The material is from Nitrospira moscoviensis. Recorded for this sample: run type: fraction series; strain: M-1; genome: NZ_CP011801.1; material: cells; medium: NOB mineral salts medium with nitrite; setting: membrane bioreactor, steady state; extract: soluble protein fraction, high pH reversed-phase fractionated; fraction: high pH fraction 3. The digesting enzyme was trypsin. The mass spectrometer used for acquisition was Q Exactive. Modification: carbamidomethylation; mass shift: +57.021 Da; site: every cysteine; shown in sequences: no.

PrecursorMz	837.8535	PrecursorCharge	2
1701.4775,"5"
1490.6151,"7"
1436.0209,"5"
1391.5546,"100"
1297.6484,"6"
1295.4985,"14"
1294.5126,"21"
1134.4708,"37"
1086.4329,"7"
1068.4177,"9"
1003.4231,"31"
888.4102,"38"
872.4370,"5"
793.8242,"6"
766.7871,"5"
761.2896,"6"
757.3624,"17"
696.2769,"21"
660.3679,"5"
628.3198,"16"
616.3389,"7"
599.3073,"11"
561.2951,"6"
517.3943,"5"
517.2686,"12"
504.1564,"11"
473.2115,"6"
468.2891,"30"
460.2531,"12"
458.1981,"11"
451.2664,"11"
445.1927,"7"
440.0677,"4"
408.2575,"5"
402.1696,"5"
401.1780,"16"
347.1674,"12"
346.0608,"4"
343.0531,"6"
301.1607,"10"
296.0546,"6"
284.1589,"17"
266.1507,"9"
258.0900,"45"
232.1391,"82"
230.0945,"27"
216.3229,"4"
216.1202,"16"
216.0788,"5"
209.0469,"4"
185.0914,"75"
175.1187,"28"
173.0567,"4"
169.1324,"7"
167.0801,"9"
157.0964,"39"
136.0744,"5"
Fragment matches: 175.12 y(1), 468.29 y(4), 628.32 y(5), 757.36 y(6), 888.41 y(7), 1003.42 y(8), 1134.47 y(9), 1294.51 y(10), 1391.55 y(11), 696.28 y(11)++, 1490.62 y(12), 185.09 b(2), 284.16 b(3), 451.27 y(4)-NH3, 167.08 b(2)-H2O, 266.15 b(3)-H2O, 157.10 a(2), 230.09 int PC-CO, 258.09 int PC, 504.16 int PCMD
Best match: SPVPCMDMECPPVR (prob. 99%)
Formula: C68H111N19O22S4 | Theoretical neutral mass: 1673.7034 Da | Precursor mass error: -6.5 ppm | Backbone bonds with an ion: 10 of 13 | Order not shown by the fragments: S1-P2, P11-V13